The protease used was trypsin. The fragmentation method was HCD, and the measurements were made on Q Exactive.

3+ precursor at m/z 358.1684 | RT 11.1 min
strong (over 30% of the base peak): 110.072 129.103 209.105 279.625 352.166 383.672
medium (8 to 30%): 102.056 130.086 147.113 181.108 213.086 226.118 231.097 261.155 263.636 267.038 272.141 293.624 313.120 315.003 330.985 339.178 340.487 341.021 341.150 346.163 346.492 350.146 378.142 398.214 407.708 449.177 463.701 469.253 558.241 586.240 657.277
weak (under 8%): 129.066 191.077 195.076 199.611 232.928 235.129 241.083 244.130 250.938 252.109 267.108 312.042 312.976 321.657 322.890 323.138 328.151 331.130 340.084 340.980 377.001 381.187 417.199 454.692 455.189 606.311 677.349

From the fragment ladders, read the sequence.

The precursor, m/z 358.1684 with charge state 3+, has neutral mass 1071.483 Da.

Starting from water plus a proton (19.018), the y series reads from the C-terminus:
y1 147.113: +128.095 = K
y2 261.155: +114.042 = N
y3 398.214: +137.059 = H
y4 469.253: +71.039 = A
y5 606.311: +137.058 = H
y6 677.349: +71.038 = A
Subtract the last y ion from the whole peptide (MH+): 395.14 = a gap, not read here

Putting the steps together: {395.14}AHAHNK. This is not a full sequence.

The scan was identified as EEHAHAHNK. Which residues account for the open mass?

395.14 = EEH (calculated 395.144)
Total: 1071.485 Da calculated, 1071.483 Da from the precursor.

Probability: 99%
Interpreted peaks: 102.056 (a1), 110.072 (immonium H), 129.103 (y1-H2O), 130.086 (y1-NH3), 147.113 (y1), 181.108 (internal-HA-CO), 199.611 (y3²⁺), 209.105 (internal-HA), 231.097 (a2), 235.129 (y4²⁺), 241.083 (b2-H2O), 244.130 (y2-NH3), 252.109 (internal-HN), 261.155 (y2), 267.108 (internal-EH), 272.141 (y7³⁺), 293.624 (b5-H2O²⁺), 339.178 (y6²⁺), 346.163 (internal-HAH), 352.166 (precursor-H2O³⁺), 378.142 (b3-H2O), 381.187 (y3-NH3), 398.214 (y3), 407.708 (y7²⁺), 417.199 (internal-HAHA), 449.177 (b4-H2O), 454.692 (b8-H2O²⁺), 455.189 (b8-NH3²⁺), 463.701 (b8²⁺), 469.253 (y4), 586.240 (b5-H2O), 606.311 (y5), 657.277 (b6-H2O), 677.349 (y6)